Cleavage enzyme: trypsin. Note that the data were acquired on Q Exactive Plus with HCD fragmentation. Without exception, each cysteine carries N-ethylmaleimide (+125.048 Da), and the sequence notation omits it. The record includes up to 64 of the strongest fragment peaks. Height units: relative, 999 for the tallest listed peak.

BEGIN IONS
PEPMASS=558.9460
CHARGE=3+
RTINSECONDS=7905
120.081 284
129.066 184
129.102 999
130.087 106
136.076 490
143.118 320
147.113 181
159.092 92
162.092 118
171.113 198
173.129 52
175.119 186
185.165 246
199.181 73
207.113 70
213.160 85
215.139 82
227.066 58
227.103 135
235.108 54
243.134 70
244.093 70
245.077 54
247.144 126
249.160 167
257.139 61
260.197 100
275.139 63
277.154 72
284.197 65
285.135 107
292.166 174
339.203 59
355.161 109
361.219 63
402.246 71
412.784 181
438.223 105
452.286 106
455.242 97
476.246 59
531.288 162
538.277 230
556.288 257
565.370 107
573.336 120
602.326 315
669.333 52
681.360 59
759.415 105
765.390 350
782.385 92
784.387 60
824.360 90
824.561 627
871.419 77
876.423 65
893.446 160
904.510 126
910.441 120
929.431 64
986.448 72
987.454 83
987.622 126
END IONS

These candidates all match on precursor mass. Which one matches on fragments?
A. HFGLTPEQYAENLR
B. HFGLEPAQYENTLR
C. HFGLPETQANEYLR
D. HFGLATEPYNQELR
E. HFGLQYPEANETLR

Final answer: A, HFGLTPEQYAENLR. The counts of b and y ions that match are 11 for A, 3 for B, 7 for C, 3 for D and 3 for E.

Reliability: 99%
Explained peaks:
120.081	imm(F)
136.076	imm(Y)
175.119	y_1
257.139	a_2
285.135	b_2
355.161	PEQ internal
402.246	y_3
438.223	y_7-18(2+)
455.242	b_4
531.288	y_4
538.277	b_5-18
556.288	b_5
602.326	y_5
765.390	y_6
782.385	b_7
876.423	y_7-17
893.446	y_7
910.441	b_8